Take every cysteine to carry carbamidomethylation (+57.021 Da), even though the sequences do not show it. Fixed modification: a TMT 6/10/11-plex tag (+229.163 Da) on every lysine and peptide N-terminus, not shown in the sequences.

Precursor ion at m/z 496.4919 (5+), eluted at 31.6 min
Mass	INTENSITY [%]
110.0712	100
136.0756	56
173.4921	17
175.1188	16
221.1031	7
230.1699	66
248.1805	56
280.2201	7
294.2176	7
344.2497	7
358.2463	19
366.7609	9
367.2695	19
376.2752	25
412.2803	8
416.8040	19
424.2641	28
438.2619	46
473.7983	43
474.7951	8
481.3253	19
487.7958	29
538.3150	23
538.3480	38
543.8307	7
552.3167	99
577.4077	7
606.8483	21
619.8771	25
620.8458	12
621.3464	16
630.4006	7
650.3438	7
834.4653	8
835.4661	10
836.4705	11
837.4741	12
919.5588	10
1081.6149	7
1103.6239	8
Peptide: KQCVEHYNEVKK
Est. probability: 0.99
Runners-up: n/a
Elemental formula: C99[13C]16H188N24[15N]4O29S
Calculated mass: 2477.4236 Da
Backbone bonds with an ion: 11 of 11
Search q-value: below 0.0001
Measured neutral mass: 2477.423 Da
Order taken from the database: none
Annotated peaks: imm(H) at 110.0712, b(5)(2+) at 552.3167, tag ion at 230.1699, imm(Y) at 136.0756, b(3)(2+) at 438.2619, y(5)(2+) at 538.3480, b(4)(2+) at 487.7958, y(1) at 376.2752, y(6)(2+) at 619.8771, y(4)(2+) at 481.3253, b(2)(2+) at 358.2463, y(3)(2+) at 416.8040, y(2)(2+) at 367.2695, b(6)(2+) M+1 at 621.3464, b(6)(2+) at 620.8458, b(5) at 1103.6239, b(1)(2+) at 294.2176

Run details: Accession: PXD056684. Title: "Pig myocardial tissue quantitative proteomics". Material from Sus scrofa domesticus was analysed. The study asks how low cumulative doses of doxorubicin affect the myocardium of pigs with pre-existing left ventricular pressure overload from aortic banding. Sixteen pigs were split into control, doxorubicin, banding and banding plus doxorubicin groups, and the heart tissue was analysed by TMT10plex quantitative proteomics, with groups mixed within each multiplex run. Experimental condition: strain: Large White; material: myocardial tissue. Digestion enzyme: trypsin. Spectra from Orbitrap Fusion, fragmentation method HCD.